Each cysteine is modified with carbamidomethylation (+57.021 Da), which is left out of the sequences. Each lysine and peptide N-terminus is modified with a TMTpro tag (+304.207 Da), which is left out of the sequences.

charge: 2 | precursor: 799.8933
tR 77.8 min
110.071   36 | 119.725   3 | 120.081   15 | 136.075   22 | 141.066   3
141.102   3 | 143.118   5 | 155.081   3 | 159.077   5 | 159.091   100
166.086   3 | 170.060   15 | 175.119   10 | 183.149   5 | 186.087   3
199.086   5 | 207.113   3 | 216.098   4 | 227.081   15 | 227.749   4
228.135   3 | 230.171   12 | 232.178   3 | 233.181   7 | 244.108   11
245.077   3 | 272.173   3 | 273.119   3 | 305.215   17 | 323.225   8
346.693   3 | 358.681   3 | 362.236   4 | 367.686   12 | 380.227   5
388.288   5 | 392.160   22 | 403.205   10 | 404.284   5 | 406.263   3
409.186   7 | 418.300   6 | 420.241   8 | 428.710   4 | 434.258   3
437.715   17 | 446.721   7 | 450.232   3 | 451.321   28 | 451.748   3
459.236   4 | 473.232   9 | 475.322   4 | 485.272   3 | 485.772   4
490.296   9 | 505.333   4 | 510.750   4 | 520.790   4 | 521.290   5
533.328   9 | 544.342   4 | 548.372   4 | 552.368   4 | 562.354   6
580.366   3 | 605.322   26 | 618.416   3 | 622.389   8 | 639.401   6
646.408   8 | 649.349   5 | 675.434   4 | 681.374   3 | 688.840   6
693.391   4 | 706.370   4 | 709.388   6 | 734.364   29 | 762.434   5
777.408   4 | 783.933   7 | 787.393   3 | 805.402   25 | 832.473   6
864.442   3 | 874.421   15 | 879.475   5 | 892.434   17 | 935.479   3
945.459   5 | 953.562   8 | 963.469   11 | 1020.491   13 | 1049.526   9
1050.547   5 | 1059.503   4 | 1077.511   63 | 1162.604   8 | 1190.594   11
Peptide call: GQDEASAGGIWGF
Match confidence: very strong, 99%
Close rivals: none found
Modified residues: only the fixed ones
Chemical formula: C65[13C]7H104N16[15N]2O23
Precursor error: +1.5 ppm
Share of listed intensity explained: 45%
Cleavages seen: 11 of 12
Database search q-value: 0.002
Protein match: Protein PRRC1 (PRRC1, Q96M27)
Order not fixed by the main ion series: W11-G12
Assignments: 120.081 is Imm-F; 159.091 is Imm-W; 166.086 is y1; 186.087 is int. AGG; 216.098 is int. SAG; 228.135 is int. GGI; 273.119 is int. SAGG; 305.215 is intact tag; 362.236 is b1; 409.186 is y3; 490.296 is b2; 605.322 is b3; 706.370 is a4; 734.364 is b4; 777.408 is a5; 787.393 is b5-H2O; 805.402 is b5; 864.442 is a6; 874.421 is b6-H2O; 892.434 is b6; 935.479 is a7; 945.459 is b7-H2O; 963.469 is b7; 1020.491 is b8; 1059.503 is b9-H2O; 1077.511 is b9; 1162.604 is a10; 1190.594 is b10

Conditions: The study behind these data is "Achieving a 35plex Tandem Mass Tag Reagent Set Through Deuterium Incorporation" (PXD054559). Derived from Homo sapiens. Conditions of this sample: material: cells. Protease for the digest: trypsin. Fragmentation | HCD.